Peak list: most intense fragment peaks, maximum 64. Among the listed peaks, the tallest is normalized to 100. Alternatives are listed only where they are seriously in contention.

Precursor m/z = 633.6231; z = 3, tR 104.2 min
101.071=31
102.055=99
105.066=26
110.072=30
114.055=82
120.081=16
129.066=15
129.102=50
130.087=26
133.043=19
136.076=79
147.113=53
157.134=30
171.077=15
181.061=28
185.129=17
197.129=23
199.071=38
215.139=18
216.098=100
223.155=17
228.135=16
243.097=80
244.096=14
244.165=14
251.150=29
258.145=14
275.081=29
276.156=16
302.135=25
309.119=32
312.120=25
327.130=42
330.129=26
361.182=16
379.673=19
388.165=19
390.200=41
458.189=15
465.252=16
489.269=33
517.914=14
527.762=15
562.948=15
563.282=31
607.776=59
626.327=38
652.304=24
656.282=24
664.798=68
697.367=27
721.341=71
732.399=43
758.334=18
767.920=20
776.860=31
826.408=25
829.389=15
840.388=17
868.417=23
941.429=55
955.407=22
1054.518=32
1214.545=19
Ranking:
- [+42.0106]-AESQLNC[+57.0215]LDEAHVNEK: 99%
Calculated mass: 1897.8476 Da; Error: -0.1 ppm; Intensity explained: 63%; Cleavages seen: 15 of 15; Protein: Protein FAM83F (FAM83F, Q8NEG4); Taxon: Homo sapiens; Observed mass: 1897.847 Da
Explained peaks: int. SQ = 216.10, imm E = 102.06, b1 = 114.06, b2 = 243.10, y12^2 = 721.34, y11^2 = 664.80, y10^2 = 607.78, y8 = 941.43, y1 = 147.11, y1-H2O = 129.10, y3 = 390.20, y5 = 626.33, y4 = 489.27, y9 = 1054.52, y13-NH3^2 = 776.86, imm Q = 101.07, imm H = 110.07, int. NC[+57.0215] = 275.08, y6 = 697.37, y1-NH3 = 130.09, b3 = 330.13, a3 = 302.14, b3-H2O = 312.12, y7 = 826.41, y11-NH3^2 = 656.28, int. LNC[+57.0215] = 388.17, y10 = 1214.55, imm C(cam) = 133.04, int. LN = 228.14, y2 = 276.16, b4 = 458.19, y9^2 = 527.76, y2-H2O = 258.15

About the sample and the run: The sample originates from Homo sapiens. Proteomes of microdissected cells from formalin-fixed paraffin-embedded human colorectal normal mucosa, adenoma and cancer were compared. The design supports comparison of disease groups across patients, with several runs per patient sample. Protease used: trypsin. Precursor fragmentation: HCD.